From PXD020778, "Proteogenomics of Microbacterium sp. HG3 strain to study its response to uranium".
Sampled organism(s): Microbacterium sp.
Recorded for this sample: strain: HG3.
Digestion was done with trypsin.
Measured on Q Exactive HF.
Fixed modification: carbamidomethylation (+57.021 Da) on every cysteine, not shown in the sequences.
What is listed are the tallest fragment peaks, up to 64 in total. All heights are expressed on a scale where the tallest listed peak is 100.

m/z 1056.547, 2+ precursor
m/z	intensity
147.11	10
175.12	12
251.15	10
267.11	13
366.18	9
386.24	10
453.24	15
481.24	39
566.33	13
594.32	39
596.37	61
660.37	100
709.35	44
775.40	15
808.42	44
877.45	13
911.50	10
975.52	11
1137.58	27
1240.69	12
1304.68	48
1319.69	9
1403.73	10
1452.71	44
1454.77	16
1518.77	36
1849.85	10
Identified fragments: 147.11 [y1 +K] | 660.37 [y6] | 775.40 [y7 +D] | 975.52 [y9 +TV] | 1304.68 [y12 +SLE] | 1518.77 [y14 +DV] | 481.24 [b4] | 594.32 [b5 +L] | 709.35 [b6 +D] | 808.42 [b7 +V] | 1137.58 [b10 +SLE] | 1452.71 [b13 +TVD] | 386.24 [y4-64] | 596.37 [y6-64] | 1454.77 [y14-64] | 1319.69 [b12-18] | 453.24 [a4] | 566.33 [a5] | 251.15 [internal-HL] | 267.11 [internal-EH] | 366.18 [internal-HLD]
Possible peptides:
  TLEHLDVSLETVDPIM(ox)GVK (prob. 90%)
Mods: oxidation on M16
Monoisotopic mass: 2111.0820 Da
Share of listed intensity explained: 90%
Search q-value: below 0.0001